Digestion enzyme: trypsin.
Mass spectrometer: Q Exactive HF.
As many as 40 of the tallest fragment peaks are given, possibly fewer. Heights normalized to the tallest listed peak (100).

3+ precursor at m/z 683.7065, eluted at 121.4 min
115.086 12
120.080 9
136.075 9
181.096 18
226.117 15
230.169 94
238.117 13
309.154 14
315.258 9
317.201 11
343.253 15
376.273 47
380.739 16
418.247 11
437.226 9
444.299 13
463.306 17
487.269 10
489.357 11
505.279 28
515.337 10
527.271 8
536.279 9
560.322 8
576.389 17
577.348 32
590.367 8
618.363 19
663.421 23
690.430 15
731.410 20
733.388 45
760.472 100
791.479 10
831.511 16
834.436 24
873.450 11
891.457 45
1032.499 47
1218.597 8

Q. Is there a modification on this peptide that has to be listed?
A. Yes, this peptide carries a TMT 6/10/11-plex tag on the N-terminus and a TMT 6/10/11-plex tag on K16.

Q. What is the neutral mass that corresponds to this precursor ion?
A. In daltons, 2048.098, from (m/z − 1.00728) × 3.

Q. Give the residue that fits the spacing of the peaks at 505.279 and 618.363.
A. Gap: 113.084 | Match: leucine or isoleucine (L/I) | Residue mass: 113.084

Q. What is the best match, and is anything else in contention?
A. {"(tmt)-STSIDTGPTEAPSSLK(tmt)": "99%"}

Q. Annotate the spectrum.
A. [(230.169, "tag ion"), (317.201, "b1"), (376.273, "y1"), (380.739, "y5(2+)"), (418.247, "b2"), (487.269, "b3-H2O"), (489.357, "y2"), (505.279, "b3"), (576.389, "y3"), (590.367, "a4"), (618.363, "b4"), (663.421, "y4"), (733.388, "b5"), (760.472, "y5"), (831.511, "y6"), (834.436, "b6"), (873.450, "b7-H2O"), (891.457, "b7"), (1218.597, "b10")]

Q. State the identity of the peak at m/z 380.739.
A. m/z 380.739 is identified as y5(2+), representing the last 5 residues (PSSLK), charge 2+.

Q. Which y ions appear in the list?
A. y1, y2, y3, y4, y5 and y6.

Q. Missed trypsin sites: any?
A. Zero.